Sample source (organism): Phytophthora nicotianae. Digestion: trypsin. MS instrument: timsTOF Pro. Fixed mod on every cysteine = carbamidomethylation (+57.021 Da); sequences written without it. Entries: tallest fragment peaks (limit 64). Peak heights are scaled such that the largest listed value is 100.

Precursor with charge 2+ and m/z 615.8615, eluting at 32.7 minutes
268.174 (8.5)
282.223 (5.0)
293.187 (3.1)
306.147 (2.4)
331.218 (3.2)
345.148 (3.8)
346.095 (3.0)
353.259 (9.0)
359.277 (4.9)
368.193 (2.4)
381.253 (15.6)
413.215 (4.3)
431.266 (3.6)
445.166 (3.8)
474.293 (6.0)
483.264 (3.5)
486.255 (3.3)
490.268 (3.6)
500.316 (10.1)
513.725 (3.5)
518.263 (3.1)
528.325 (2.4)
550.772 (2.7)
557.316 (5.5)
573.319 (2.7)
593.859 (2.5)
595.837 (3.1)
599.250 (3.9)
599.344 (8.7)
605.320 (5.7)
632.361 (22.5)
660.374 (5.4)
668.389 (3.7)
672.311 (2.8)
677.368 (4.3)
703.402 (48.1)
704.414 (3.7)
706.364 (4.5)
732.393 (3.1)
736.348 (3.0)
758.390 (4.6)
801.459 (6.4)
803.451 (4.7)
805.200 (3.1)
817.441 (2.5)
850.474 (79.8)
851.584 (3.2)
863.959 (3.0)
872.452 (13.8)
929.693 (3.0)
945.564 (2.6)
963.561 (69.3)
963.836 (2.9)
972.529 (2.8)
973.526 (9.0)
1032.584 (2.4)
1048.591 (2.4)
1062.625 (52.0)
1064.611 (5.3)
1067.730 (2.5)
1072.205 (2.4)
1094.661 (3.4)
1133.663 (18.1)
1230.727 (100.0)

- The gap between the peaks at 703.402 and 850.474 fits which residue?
  A gap of 147.072 fits phenylalanine (F), residue mass 147.068.

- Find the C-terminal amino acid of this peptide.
  Lysine (K)

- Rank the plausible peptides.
  PAVLFASADVLK, probability 99%

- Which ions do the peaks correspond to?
  FAS internal: 306.147
a_4: 353.259
b_4: 381.253
AVLF internal: 431.266
y_4: 474.293
b_5: 528.325
b_6: 599.344
y_6: 632.361
b_7-H2O: 668.389
y_7: 703.402
y_8: 850.474
b_9: 872.452
y_9-H2O: 945.564
y_9: 963.561
y_10: 1062.625
y_11: 1133.663

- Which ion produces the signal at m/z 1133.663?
  m/z 1133.663, ion y_11, the last 11 residues (AVLFASADVLK), charge 1+.